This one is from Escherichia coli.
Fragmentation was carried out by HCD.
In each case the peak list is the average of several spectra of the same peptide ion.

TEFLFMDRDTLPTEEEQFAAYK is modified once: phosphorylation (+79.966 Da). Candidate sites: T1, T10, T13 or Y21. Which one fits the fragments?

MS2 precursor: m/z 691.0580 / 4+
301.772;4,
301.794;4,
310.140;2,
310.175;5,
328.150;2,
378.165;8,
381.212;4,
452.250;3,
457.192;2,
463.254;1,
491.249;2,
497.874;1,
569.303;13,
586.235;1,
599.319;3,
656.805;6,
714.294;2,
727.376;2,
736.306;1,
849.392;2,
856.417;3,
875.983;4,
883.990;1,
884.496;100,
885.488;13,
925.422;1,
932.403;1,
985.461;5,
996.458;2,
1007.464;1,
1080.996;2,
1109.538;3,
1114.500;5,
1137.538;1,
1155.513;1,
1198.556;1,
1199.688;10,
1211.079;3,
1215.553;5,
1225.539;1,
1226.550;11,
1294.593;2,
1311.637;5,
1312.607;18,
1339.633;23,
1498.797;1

The modification lies on T10, hence TEFLFMDRDT[+79.9663]LPTEEEQFAAYK. The site that agrees with y11++ at 656.805, y10 at 1215.553 and y11 at 1312.607 is T10 and not T13. The modification must be on T10, not on T1, to fit b3 at 378.165 and b4 at 491.249. When tested against y11++ at 656.805, y10 at 1215.553 and y11 at 1312.607, the placement at T10 holds and the placement at Y21 does not.

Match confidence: almost certain, 99%
Interpreted peaks:
int(PTE-H2O) 310.140
y2 310.175
int(PTE) 328.150
b3 378.165
y3 381.212
y4 452.250
int(PTEE) 457.192
a4 463.254
b4 491.249
int(PTEEE) 586.235
y5 599.319
y11++ 656.805
int(PTEEEQ) 714.294
y6 727.376
y7 856.417
y8 985.461
y9 1114.500
b9 1155.513
y10 1215.553
y11-H2O 1294.593
y11 1312.607